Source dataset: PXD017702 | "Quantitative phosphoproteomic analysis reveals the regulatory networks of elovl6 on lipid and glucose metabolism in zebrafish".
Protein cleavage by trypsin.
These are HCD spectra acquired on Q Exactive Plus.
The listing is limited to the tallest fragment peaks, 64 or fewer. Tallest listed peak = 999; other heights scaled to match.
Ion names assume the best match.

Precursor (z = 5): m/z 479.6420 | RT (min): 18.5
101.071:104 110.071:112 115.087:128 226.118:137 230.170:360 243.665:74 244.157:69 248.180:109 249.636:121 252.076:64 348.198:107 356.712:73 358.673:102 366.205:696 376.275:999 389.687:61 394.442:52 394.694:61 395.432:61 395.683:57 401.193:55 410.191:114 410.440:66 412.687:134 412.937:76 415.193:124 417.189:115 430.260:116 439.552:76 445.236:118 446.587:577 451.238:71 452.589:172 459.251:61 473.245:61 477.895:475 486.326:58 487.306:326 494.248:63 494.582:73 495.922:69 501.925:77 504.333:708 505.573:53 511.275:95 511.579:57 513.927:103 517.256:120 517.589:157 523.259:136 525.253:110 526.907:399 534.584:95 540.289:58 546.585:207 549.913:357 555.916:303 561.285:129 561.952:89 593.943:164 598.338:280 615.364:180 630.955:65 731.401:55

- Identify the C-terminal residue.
  Lysine [K].

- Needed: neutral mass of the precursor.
  From (m/z − 1.00728) × 5 we get 2393.174 Da.

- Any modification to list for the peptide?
  Yes. Reportable: a TMT 6/10/11-plex tag on the N-terminus, phosphorylation on S4, oxidation on M10 and a TMT 6/10/11-plex tag on K15.

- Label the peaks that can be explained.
  376.275 is y1+, 504.333 is y2+, 415.193 is b4++, 439.552 is b8+++, 477.895 is b9+++, 526.907 is b10+++, 555.916 is b11+++, 630.955 is b13+++, 486.326 is y2-H2O+, 487.306 is y2-NH3+, 244.157 is y2-NH3++, 615.364 is y3-NH3+, 356.712 is y4-NH3++, 731.401 is b4-H3PO4+, 366.205 is b4-H3PO4++, 226.118 is int PQ, 101.071 is Q immonium, 110.071 is H immonium, 230.170 is cleaved tag

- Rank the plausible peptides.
    [+229.1629]-ERFS[+79.9663]PPRHDM[+15.9949]SPQQK[+229.1629] [confident]

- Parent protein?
  Serrate RNA effector molecule homolog (srrt, Q66I22), residues 68 to 82.

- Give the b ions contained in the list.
  b4, b8, b9, b10, b11 and b13.